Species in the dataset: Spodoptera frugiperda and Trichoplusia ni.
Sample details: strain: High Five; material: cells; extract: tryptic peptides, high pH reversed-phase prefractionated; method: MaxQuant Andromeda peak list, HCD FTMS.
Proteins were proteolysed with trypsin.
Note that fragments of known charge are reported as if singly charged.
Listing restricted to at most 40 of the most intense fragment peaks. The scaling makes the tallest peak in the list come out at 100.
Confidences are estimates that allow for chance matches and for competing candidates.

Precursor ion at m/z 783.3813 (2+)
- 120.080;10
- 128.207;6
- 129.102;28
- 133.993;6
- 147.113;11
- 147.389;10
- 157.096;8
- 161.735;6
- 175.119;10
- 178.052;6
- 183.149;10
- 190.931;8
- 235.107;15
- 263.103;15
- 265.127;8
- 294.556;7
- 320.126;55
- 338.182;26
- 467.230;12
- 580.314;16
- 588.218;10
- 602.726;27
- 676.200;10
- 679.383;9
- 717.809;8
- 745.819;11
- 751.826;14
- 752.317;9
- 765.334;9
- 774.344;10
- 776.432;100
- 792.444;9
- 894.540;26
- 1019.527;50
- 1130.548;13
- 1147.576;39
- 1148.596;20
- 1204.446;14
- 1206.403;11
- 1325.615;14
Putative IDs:
1. DFGVQNEPVLEYR | secure
PTMs: none
Calculated mass: 1564.7522 Da
Mass error: -2.6 ppm
Share of listed intensity explained: 59%
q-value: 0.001
Measured neutral mass: 1564.748 Da
Peptide ends: one end was not made by the enzyme
Residues whose order the peaks leave open: D1-F2, N6-E7
Ion assignments: 120.080 = immonium F, 129.102 = internal-GV-CO, 157.096 = internal-GV, 175.119 = y1, 235.107 = a2, 263.103 = b2, 320.126 = b3, 338.182 = y2, 467.230 = y3, 580.314 = y4, 679.383 = y5, 776.432 = y6, 1019.527 = y8, 1130.548 = y9-NH3, 1147.576 = y9